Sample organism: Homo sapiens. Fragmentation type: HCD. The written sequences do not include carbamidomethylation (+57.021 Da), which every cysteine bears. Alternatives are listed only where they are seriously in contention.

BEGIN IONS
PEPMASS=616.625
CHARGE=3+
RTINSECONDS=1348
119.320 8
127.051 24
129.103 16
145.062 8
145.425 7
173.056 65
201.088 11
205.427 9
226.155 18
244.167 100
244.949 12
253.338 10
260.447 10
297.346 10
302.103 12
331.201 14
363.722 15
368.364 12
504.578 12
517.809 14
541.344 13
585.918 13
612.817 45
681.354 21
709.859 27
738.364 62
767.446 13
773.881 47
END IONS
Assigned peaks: 244.167 -> y2 +PK; 331.201 -> y3 +S; 541.344 -> y5 +PL; 767.446 -> y7 +PE; 612.817 -> y11++; 681.354 -> y12++ +H; 709.859 -> y13++ +G; 738.364 -> y14++ +G; 773.881 -> y15++ +A; 173.056 -> b2 +GD; 302.103 -> b3 +E; 129.103 -> y1-H2O; 226.155 -> y2-H2O; 145.062 -> a2; 201.088 -> internal-EA
First choice: GDEAGGHGEDRPEPLSPK
Confidence: almost certain
Runners-up: -
Modified residues: none
Molecular formula: C76H118N24O30
Share of listed intensity explained: 75%
Organism: Homo sapiens
Measured neutral mass: 1846.853 Da
Order not fixed by the main ion series: G1-D2, G8-R11, P12-E13, P14-L15, P17-K18